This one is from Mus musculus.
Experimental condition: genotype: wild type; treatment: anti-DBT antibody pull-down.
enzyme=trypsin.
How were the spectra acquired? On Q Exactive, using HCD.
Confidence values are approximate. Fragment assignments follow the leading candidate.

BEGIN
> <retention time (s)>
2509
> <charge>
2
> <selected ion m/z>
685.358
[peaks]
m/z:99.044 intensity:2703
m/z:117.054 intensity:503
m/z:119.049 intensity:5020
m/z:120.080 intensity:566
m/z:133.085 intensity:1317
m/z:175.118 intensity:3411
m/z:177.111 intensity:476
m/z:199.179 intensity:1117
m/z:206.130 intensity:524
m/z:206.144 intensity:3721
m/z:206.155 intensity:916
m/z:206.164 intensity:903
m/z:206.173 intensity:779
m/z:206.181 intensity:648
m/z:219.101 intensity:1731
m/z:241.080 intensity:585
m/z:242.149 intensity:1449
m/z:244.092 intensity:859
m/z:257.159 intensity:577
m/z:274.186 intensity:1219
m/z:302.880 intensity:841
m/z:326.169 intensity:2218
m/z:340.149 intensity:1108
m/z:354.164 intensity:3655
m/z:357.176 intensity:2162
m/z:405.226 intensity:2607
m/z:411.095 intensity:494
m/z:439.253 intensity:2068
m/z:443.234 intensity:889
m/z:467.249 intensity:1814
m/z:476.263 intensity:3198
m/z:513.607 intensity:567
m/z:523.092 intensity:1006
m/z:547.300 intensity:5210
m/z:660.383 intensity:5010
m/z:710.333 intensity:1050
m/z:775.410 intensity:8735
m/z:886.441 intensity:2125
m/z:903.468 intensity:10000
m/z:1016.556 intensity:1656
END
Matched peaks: 175.118 y1 +R, 274.186 y2 +V, 405.226 y3 +M, 476.263 y4 +A, 547.300 y5 +A, 660.383 y6 +L, 775.410 y7 +D, 903.468 y8 +Q, 1016.556 y9 +I, 241.080 b2 +[Gln->pyro-Glu]-QE, 354.164 b3 +I, 467.249 b4 +I, 710.333 b6 +QD, 257.159 y2-NH3, 886.441 y8-NH3, 443.234 y8-H2O++, 326.169 a3, 439.253 a4, 242.149 internal-IQ, 244.092 internal-QD, 357.176 internal-IQD
Peptide: [Gln->pyro-Glu]-QEIIQDLAAMVR
Confidence: confident
Elemental formula: C59H100N16O19S | Calculated mass: 1368.7071 Da | Matched intensity: 71% | Bonds covered: 10 of 11 | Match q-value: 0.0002 | Protein: Protein argonaute-2 (Ago2, Q8CJG0) | Location: 637-648 | Taxon: Mus musculus | Observed mass: 1368.701 Da | Order not shown by the fragments: Q1-E2